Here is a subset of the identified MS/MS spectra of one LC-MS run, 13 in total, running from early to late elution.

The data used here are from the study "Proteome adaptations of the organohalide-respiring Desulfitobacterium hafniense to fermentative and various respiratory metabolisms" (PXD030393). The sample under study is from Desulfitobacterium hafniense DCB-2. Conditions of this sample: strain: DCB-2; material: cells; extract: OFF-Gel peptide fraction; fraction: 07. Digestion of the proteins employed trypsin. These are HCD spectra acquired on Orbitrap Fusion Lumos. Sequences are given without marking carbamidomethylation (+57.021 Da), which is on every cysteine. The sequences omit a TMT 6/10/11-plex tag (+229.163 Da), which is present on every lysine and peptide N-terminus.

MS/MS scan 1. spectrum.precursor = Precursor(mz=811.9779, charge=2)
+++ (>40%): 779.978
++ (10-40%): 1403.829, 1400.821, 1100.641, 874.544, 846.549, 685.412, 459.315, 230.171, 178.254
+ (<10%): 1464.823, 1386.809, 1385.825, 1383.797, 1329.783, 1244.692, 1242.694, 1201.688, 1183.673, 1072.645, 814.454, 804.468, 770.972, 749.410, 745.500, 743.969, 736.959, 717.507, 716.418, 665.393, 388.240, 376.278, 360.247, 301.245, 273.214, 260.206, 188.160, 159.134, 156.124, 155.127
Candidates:
* GTKEPEM(+15.99)K - 99%
PTMs: oxidation on M7; Calculated monoisotopic mass: 1621.9318 Da
Annotation:
376.278 y1+
749.410 y4+
388.240 b2+
745.500 b3+
874.544 b4+
1100.641 b6+
459.315 y2-CH4SO+
685.412 y4-CH4SO+
814.454 y5-CH4SO+
1183.673 b7-CH4SO+
360.247 a2+
717.507 a3+
846.549 a4+
1072.645 a6+
779.978 p-CH4SO++
230.171 tag ion

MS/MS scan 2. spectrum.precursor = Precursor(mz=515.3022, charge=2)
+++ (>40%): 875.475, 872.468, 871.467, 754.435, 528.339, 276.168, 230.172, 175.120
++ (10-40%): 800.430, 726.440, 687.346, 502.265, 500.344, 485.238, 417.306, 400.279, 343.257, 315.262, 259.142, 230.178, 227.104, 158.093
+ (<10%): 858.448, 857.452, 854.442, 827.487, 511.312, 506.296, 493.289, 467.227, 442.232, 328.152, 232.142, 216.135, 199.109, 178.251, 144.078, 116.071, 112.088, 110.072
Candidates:
* IGQPETR - 99%
PTMs: only the fixed ones; Calculated monoisotopic mass: 1028.5817 Da
Annotation:
175.120 y1+
276.168 y2+
502.265 y4+
687.346 y6+
343.257 b1+
400.279 b2+
528.339 b3+
754.435 b5+
158.093 y1-NH3+
259.142 y2-NH3+
485.238 y4-NH3+
511.312 b3-NH3+
315.262 a1+
500.344 a3+
726.440 a5+
506.296 p-H2O++
199.109 int(PE-CO)
227.104 int(PE)
328.152 int(PET)
112.088 imm. R-NH3
230.172 tag ion

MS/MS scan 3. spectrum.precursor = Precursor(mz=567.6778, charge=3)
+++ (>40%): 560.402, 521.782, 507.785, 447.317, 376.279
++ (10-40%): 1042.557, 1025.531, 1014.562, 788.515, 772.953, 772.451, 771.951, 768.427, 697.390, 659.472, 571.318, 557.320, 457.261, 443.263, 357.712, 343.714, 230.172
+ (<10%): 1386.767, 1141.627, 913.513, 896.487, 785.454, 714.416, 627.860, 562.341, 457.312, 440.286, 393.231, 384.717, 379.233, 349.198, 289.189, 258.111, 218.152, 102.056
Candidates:
* ARQEAQEVIAK - 99%
PTMs: only the fixed ones; Calculated monoisotopic mass: 1699.9987 Da
Annotation:
376.279 y1+
447.317 y2+
560.402 y3+
659.472 y4+
788.515 y5+
457.312 b2+
714.416 b4+
357.712 b4++
785.454 b5+
393.231 b5++
913.513 b6+
457.261 b6++
1042.557 b7+
521.782 b7++
1141.627 b8+
571.318 b8++
627.860 b9++
440.286 b2-NH3+
697.390 b4-NH3+
349.198 b4-NH3++
768.427 b5-NH3+
384.717 b5-NH3++
896.487 b6-NH3+
1025.531 b7-NH3+
1014.562 a7+
258.111 int(QE)
102.056 imm. E
230.172 tag ion

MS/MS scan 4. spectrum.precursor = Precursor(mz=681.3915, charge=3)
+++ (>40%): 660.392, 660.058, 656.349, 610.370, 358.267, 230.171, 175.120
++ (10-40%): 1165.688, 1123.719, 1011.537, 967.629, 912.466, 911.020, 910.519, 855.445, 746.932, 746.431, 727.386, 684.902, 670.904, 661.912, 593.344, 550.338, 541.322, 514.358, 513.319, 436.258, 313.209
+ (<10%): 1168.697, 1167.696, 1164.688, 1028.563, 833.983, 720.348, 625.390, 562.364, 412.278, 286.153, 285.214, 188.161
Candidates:
* M(+15.99)VEDAQGVKPPIQR - 90%
PTMs: oxidation on M1; Calculated monoisotopic mass: 2041.1396 Da
Annotation:
175.120 y1+
513.319 y4+
610.370 y5+
967.629 y6+
1123.719 y8+
562.364 y8++
661.912 y10++
720.348 b4+
286.153 y2-NH3+
593.344 y5-NH3+
412.278 b2-CH4SO+
541.322 b3-CH4SO+
656.349 b4-CH4SO+
727.386 b5-CH4SO+
855.445 b6-CH4SO+
912.466 b7-CH4SO+
1011.537 b8-CH4SO+
660.058 p-CH4SO+++
436.258 int(PPIQ)
514.358 int(GVK)
230.171 tag ion
660.392 p-CH4SO+++ M+1

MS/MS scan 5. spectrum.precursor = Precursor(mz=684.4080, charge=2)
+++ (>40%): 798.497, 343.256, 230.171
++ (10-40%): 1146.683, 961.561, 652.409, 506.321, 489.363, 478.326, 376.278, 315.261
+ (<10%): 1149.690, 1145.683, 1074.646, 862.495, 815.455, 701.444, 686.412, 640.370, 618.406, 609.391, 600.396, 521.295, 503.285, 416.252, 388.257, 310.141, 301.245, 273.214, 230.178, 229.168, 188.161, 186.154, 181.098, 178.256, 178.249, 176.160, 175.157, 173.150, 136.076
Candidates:
* LYPM(+15.99)EIK - 99%
PTMs: oxidation on M4; Calculated monoisotopic mass: 1366.7936 Da
Annotation:
376.278 y1+
489.363 y2+
618.406 y3+
862.495 y5+
343.256 b1+
506.321 b2+
600.396 y3-H2O+
701.444 y4-CH4SO+
798.497 y5-CH4SO+
961.561 y6-CH4SO+
686.412 b4-CH4SO+
815.455 b5-CH4SO+
315.261 a1+
478.326 a2+
652.409 p-CH4SO++
136.076 imm. Y
230.171 tag ion

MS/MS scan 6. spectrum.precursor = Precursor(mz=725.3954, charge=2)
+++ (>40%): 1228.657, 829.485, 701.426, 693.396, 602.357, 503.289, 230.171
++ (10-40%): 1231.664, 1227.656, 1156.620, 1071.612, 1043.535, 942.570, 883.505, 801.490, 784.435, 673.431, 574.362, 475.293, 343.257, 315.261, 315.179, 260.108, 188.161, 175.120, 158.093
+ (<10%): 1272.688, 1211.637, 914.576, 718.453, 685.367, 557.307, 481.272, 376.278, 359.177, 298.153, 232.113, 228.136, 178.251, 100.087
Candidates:
* LCVVQIEGM(+15.99)R - 99%
PTMs: oxidation on M9; Calculated monoisotopic mass: 1448.7682 Da
Annotation:
175.120 y1+
343.257 b1+
503.289 b2+
602.357 b3+
701.426 b4+
829.485 b5+
942.570 b6+
1071.612 b7+
158.093 y1-NH3+
315.179 y3-CH4SO+
557.307 y5-CH4SO+
685.367 y6-CH4SO+
784.435 y7-CH4SO+
883.505 y8-CH4SO+
1043.535 y9-CH4SO+
315.261 a1+
475.293 a2+
574.362 a3+
673.431 a4+
801.490 a5+
914.576 a6+
693.396 p-CH4SO++
359.177 int(CVV)
230.171 tag ion

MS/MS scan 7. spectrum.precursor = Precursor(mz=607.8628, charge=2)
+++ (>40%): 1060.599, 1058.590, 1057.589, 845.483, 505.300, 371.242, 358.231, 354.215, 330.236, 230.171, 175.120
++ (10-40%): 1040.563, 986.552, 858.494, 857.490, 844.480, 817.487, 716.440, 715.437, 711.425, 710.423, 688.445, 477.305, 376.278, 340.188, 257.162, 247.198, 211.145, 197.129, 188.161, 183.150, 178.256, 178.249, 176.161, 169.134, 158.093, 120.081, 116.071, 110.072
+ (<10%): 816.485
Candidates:
* QFPLEPVR - 99%
PTMs: only the fixed ones; Calculated monoisotopic mass: 1213.7022 Da
Annotation:
175.120 y1+
371.242 y3+
710.423 y6+
857.490 y7+
358.231 b1+
505.300 b2+
715.437 b4+
844.480 b5+
158.093 y1-NH3+
257.162 y2-NH3+
354.215 y3-NH3+
330.236 a1+
477.305 a2+
816.485 a5+
169.134 int(PV-CO)
183.150 int(PL-CO)
197.129 int(PV)
211.145 int(PL)
340.188 int(PLE)
120.081 imm. F
230.171 tag ion

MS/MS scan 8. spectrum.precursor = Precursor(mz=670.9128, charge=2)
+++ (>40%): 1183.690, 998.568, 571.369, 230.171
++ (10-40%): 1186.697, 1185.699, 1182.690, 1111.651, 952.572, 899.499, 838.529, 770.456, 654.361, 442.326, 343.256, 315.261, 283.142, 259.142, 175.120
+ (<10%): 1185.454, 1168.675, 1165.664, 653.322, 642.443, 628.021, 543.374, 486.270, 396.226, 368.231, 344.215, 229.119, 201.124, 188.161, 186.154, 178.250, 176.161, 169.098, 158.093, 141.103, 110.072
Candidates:
* IVEVPANITR - 99%
PTMs: only the fixed ones; Calculated monoisotopic mass: 1339.8026 Da
Annotation:
175.120 y1+
770.456 y7+
899.499 y8+
998.568 y9+
343.256 b1+
442.326 b2+
571.369 b3+
838.529 b6+
952.572 b7+
158.093 y1-NH3+
259.142 y2-NH3+
486.270 y4-NH3+
654.361 y6-NH3+
315.261 a1+
543.374 a3+
141.103 int(PA-CO)
169.098 int(PA)
201.124 int(VE-CO)
229.119 int(VE)
283.142 int(PAN)
396.226 int(PANI)
230.171 tag ion

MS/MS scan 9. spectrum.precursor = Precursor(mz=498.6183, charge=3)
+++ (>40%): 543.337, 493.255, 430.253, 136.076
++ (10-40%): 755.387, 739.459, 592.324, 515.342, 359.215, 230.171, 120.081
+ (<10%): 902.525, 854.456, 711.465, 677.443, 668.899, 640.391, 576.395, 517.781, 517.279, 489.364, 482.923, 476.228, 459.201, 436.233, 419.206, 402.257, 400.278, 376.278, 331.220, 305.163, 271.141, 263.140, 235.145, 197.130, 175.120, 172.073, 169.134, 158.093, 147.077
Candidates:
* EALPVYVGNFR - 99%
PTMs: only the fixed ones; Calculated monoisotopic mass: 1492.8241 Da
Annotation:
175.120 y1+
436.233 y3+
493.255 y4+
592.324 y5+
755.387 y6+
854.456 y7+
359.215 b1+
430.253 b2+
543.337 b3+
640.391 b4+
739.459 b5+
902.525 b6+
158.093 y1-NH3+
305.163 y2-NH3+
419.206 y3-NH3+
476.228 y4-NH3+
331.220 a1+
402.257 a2+
515.342 a3+
711.465 a5+
169.134 int(PV-CO)
172.073 int(GN)
197.130 int(PV)
235.145 int(VY-CO)
263.140 int(VY)
271.141 int(VGN)
120.081 imm. F
136.076 imm. Y
230.171 tag ion

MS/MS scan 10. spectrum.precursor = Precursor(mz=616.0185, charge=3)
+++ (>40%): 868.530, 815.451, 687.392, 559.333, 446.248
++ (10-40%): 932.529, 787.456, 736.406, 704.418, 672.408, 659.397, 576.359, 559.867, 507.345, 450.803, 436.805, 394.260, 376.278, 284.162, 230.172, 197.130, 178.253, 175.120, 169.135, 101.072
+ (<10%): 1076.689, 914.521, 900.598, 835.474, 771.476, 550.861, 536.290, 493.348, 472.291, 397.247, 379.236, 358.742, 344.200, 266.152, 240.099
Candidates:
* TDLQQVPVSIIM(+15.99)TR - 99%
PTMs: oxidation on M12; Calculated monoisotopic mass: 1845.0233 Da
Annotation:
175.120 y1+
536.290 y4+
736.406 y6+
835.474 y7+
932.529 y8+
446.248 b2+
559.333 b3+
687.392 b4+
815.451 b5+
914.521 b6+
472.291 y4-CH4SO+
672.408 y6-CH4SO+
771.476 y7-CH4SO+
868.530 y8-CH4SO+
659.397 a4+
787.456 a5+
266.152 int(PVS-H2O)
284.162 int(PVS)
397.247 int(PVSI)
101.072 imm. Q
230.172 tag ion

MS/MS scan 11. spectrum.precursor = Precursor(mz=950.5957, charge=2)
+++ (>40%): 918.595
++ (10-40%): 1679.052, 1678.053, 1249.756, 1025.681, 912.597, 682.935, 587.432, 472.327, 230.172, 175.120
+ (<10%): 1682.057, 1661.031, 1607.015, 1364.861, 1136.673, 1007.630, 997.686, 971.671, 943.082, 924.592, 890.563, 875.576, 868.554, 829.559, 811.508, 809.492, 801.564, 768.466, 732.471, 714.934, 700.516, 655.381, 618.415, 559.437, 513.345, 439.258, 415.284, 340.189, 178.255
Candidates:
* KLEM(+15.99)IPLEVVVR - 99%
PTMs: oxidation on M4; Calculated monoisotopic mass: 1899.1633 Da
Annotation:
175.120 y1+
472.327 y4+
811.508 y7+
924.592 y8+
587.432 b1+
700.516 b2+
829.559 b3+
714.934 b8++
1007.630 y9-CH4SO+
1136.673 y10-CH4SO+
1249.756 y11-CH4SO+
912.597 b4-CH4SO+
1025.681 b5-CH4SO+
1364.861 b8-CH4SO+
559.437 a1+
801.564 a3+
918.595 p-CH4SO++
230.172 tag ion

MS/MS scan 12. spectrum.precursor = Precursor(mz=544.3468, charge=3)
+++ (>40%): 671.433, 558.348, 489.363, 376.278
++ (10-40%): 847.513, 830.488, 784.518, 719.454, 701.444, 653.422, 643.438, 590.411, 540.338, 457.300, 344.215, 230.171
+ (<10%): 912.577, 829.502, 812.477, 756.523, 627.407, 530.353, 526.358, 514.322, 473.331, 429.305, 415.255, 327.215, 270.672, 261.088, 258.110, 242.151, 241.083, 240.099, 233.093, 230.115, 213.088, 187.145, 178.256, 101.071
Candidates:
* NLTIIQETLK - 99%
PTMs: only the fixed ones; Calculated monoisotopic mass: 1630.0071 Da
Annotation:
376.278 y1+
489.363 y2+
590.411 y3+
719.454 y4+
847.513 y5+
344.215 b1+
457.300 b2+
558.348 b3+
671.433 b4+
784.518 b5+
912.577 b6+
701.444 y4-H2O+
829.502 y5-H2O+
830.488 y5-NH3+
415.255 y5-H2O++
540.338 b3-H2O+
653.422 b4-H2O+
429.305 a2+
530.353 a3+
643.438 a4+
756.523 a5+
230.115 int(QE-CO)
240.099 int(QE-H2O)
242.151 int(IQ)
258.110 int(QE)
101.071 imm. Q
230.171 tag ion

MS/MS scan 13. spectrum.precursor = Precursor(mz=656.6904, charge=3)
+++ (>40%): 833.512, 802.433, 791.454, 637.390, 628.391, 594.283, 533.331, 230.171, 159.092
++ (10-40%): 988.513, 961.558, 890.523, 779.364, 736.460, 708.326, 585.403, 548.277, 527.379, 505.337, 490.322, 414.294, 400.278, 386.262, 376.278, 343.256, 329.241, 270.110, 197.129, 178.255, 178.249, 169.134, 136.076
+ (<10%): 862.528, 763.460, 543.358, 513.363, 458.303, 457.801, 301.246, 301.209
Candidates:
* VGFPGDWM(+15.99)PVFNK - 99%
PTMs: oxidation on M8; Calculated monoisotopic mass: 1967.0381 Da
Annotation:
376.278 y1+
490.322 y2+
637.390 y3+
736.460 y4+
833.512 y5+
329.241 b1+
386.262 b2+
533.331 b3+
802.433 b6+
988.513 b7+
301.246 a1+
505.337 a3+
169.134 int(PV-CO)
197.129 int(PV)
270.110 int(PGD)
159.092 imm. W
230.171 tag ion